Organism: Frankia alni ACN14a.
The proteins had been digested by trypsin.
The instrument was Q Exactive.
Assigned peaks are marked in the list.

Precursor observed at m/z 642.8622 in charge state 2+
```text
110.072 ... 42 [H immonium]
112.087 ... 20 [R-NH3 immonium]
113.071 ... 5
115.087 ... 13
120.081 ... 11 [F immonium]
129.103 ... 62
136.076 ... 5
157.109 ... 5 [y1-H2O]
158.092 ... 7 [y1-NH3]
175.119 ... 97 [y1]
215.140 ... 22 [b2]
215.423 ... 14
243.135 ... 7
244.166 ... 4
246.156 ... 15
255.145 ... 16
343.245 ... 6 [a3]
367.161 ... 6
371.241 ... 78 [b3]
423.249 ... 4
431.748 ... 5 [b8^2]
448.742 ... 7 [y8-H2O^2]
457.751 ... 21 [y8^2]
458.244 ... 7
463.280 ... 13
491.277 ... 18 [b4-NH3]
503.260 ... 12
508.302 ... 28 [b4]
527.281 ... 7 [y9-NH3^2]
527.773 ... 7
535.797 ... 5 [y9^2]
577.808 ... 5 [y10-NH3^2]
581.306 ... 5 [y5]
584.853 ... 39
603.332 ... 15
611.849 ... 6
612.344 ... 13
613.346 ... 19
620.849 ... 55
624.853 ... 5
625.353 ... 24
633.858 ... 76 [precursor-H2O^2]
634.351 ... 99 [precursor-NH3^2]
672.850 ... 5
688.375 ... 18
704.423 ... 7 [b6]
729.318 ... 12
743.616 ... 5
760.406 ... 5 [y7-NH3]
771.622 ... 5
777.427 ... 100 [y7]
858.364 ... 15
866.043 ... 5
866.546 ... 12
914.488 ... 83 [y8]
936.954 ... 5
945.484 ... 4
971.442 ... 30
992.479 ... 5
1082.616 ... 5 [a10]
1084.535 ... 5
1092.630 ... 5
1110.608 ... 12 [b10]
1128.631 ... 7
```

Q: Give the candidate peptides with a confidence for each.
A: LTRHPVGTFTR [0.99]